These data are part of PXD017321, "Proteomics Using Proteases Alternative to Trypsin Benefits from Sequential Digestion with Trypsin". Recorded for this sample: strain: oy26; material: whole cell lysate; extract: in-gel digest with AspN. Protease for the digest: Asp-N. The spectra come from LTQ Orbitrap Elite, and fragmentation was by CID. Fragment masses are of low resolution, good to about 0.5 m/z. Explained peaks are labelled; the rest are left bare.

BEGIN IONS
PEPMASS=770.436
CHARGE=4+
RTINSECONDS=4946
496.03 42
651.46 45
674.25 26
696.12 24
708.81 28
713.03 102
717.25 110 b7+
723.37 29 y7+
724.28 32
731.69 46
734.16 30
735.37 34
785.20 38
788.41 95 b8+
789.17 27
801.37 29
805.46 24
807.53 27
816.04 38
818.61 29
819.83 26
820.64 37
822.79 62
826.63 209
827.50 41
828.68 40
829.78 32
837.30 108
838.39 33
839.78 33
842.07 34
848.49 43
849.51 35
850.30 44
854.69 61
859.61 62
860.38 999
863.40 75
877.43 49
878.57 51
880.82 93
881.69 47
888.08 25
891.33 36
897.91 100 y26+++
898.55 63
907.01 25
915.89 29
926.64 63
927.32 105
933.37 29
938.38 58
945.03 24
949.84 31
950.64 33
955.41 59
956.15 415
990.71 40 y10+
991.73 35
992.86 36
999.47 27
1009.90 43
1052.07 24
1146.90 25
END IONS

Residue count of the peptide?
The peptide is 30 residues long.

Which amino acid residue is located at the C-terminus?
Arginine, written R.

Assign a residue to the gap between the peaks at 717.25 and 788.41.
A difference of 71.16 is observed; it matches alanine (A), residue mass 71.04.

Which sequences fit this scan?
DVSSITNAPEILGGRVKTLHPAVHGGILAR 95%

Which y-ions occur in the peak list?
y7, y10 and y26.